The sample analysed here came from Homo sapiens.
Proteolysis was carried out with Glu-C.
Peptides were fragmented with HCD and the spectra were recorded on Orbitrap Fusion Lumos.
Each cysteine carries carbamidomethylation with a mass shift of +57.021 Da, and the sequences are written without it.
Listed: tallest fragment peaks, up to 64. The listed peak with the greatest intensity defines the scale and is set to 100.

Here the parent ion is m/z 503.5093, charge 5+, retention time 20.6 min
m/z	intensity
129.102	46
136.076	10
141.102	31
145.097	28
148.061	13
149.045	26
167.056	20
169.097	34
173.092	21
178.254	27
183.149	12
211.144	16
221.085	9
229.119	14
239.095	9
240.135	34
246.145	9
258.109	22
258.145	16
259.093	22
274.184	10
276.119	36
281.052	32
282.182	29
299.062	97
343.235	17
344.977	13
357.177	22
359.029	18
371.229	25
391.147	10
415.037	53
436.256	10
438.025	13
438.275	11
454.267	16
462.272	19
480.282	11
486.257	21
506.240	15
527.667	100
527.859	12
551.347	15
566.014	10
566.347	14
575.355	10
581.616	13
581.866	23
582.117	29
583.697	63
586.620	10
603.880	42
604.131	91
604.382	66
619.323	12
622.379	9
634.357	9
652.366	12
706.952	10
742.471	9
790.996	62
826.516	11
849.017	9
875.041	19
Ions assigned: {"y10^2+": 527.859, "y13^2+": 706.952, "y14^2+": 742.471, "y15^2+": 790.996, "y15^3+": 527.667, "y16^2+": 826.516, "y16^3+": 551.347, "y17^2+": 875.041, "y17^3+": 583.697, "b2": 173.092, "b5": 454.267, "b7": 652.366, "y3-NH3": 258.145, "b5-H2O": 436.256, "b7-H2O": 634.357, "a2": 145.097, "APA internal": 240.135, "APL internal": 282.182, "PLAPT internal": 480.282}
Matches:
#1 TAPLAPTIPAPAEKTPVKKKAKKAG, probability 0.90
Mods: none | Calculated mass: 2512.5105 Da | Bond coverage: 9 of 24 | From protein: Histone H1.3 (H1-3, P16402) | Position in protein: 4-28 | Species: Homo sapiens | Measured neutral mass: 2512.510 Da | Termini: one end was not made by the enzyme | Residues whose order the peaks leave open: T1-A2, P3-A5, P6-T7, E13-T15, P16-G25